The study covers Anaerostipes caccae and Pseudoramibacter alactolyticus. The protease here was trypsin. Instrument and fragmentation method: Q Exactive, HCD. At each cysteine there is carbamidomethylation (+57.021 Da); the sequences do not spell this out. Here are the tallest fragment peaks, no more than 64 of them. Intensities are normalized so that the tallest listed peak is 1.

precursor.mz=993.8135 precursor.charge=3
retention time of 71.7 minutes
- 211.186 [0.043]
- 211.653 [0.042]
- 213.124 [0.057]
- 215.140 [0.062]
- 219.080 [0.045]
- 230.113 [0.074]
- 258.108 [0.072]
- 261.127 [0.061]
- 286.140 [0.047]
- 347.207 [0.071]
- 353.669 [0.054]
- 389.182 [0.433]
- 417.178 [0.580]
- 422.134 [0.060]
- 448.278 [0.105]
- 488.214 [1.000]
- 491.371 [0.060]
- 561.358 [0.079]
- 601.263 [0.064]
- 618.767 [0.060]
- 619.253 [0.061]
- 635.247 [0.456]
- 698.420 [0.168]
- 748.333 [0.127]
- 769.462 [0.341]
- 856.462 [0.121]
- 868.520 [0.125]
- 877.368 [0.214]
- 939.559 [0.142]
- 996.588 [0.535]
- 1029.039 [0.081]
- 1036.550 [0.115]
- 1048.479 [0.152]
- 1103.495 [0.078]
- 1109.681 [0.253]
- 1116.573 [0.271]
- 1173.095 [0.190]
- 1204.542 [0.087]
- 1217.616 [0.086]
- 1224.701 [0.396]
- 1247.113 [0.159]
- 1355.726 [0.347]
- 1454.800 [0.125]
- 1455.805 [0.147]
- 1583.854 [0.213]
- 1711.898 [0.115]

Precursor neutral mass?
(m/z − 1.00728) × 3 = 2978.419 Da.

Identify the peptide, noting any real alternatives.
- [Gln->pyro-Glu]-QTGFAM[Oxidation]LCSSSVQEVMDLGAVAHLSTIK (confidence 99%)

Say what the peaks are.
ion	m/z
int(TI)	215.140
int(AM[Oxidation])	219.080
int(QE-CO)	230.113
int(QE)	258.108
int(M[Oxidation]L)	261.127
int(DLG)	286.140
a4	389.182
b4	417.178
int(CSSS)	422.134
y4	448.278
b5	488.214
y5	561.358
b6	635.247
y6	698.420
b7	748.333
y7	769.462
y16^2	856.462
y8	868.520
y9	939.559
y10	996.588
y20^2	1036.550
y11	1109.681
y21^2	1116.573
y22^2	1173.095
y12	1224.701
y13	1355.726
y14	1454.800
y14+i	1455.805
y15	1583.854
y16	1711.898

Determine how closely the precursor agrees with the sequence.
The error is 0.0 ppm, given a calculated m/z of 993.8135.

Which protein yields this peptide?
Pyruvate:ferredoxin oxidoreductase (nifJ, B0MBA7, Anaerostipes caccae), residues 135 to 162.

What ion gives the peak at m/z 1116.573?
That's y21^2 at m/z 1116.573, in other words the last 21 residues (CSSSVQEVMDLGAVAHLSTIK), charge 2+.